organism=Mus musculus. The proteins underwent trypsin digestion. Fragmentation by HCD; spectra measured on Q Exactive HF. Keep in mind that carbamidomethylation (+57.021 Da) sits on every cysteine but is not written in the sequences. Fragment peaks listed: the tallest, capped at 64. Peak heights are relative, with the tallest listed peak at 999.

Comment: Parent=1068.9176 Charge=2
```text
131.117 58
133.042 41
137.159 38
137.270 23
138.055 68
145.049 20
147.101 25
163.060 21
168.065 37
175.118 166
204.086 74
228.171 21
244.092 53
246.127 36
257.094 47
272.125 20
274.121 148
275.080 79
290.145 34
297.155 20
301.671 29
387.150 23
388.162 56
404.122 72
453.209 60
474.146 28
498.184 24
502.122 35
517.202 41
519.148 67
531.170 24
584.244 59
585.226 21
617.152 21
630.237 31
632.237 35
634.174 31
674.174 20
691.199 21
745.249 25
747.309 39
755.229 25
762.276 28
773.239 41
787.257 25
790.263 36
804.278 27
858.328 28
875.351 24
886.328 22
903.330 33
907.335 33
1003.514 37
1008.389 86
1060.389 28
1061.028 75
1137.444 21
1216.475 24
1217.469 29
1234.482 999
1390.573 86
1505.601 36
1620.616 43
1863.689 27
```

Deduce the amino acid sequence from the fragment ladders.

The precursor m/z of 1068.9176 at charge 2+ translates to a neutral mass of 2135.821 Da.

From the C-terminus, the y series, with water plus one proton (19.018) as its origin:
y1 175.118: +156.100 = R
y2 290.145: +115.027 = D
y3 453.209: +163.064 = Y
y4 584.244: +131.035 = M
y5 747.309: +163.065 = Y
y6 907.335: +160.026 = C(+57.02)
y7 1008.389: +101.054 = T
y8 1137.444: +129.055 = E
y9 1234.482: +97.038 = P
y? 1390.573: +156.091 = possibly R, or G + V
y? 1505.601: +115.028 = D
y? 1620.616: +115.015 = D
y? 1863.689: +243.073 = possibly D + Q, or E + N
Remainder from the last y ion to MH+: 273.14 = unidentified residues

Series: b; read from: N-terminus; start: a proton (1.007):
b2 274.121: +273.114 = possibly C(+57.02) + L/I, or S + W
b3 388.162: +114.041 = N
b4 517.202: +129.040 = E
b5 632.237: +115.035 = D
b7 804.278: +172.041 = possibly D + G

The complement of y 1390.573 lies 57.02 from b 804.278: G
The complement of y 1234.482 lies 99.08 from b 804.278: V

Partial sequence: [273.114 Da]NEDDGVPETCYMYDR.

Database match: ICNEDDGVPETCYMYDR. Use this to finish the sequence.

IC[Carbamidomethyl] weighs 273.115, for the gap of 273.114.
Total: 2135.823 Da calculated, 2135.821 Da from the precursor.

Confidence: 99%
Assigned peaks:
m/z 133.042: imm C(cam)
m/z 175.118: y1
m/z 244.092: internal NE
m/z 246.127: a2
m/z 272.125: internal DGV
m/z 274.121: b2
m/z 275.080: internal CN
m/z 290.145: y2
m/z 387.150: internal DDGV
m/z 388.162: b3
m/z 404.122: internal CNE
m/z 453.209: y3
m/z 474.146: internal NEDD
m/z 517.202: b4
m/z 519.148: internal CNED
m/z 584.244: y4
m/z 632.237: b5
m/z 747.309: y5
m/z 787.257: b7-17
m/z 804.278: b7
m/z 875.351: y14^2
m/z 886.328: b8-17
m/z 907.335: y6
m/z 1008.389: y7
m/z 1060.389: precursor-17^2
m/z 1137.444: y8
m/z 1216.475: y9-18
m/z 1217.469: y9-17
m/z 1234.482: y9
m/z 1390.573: y11
m/z 1505.601: y12
m/z 1620.616: y13
m/z 1863.689: y15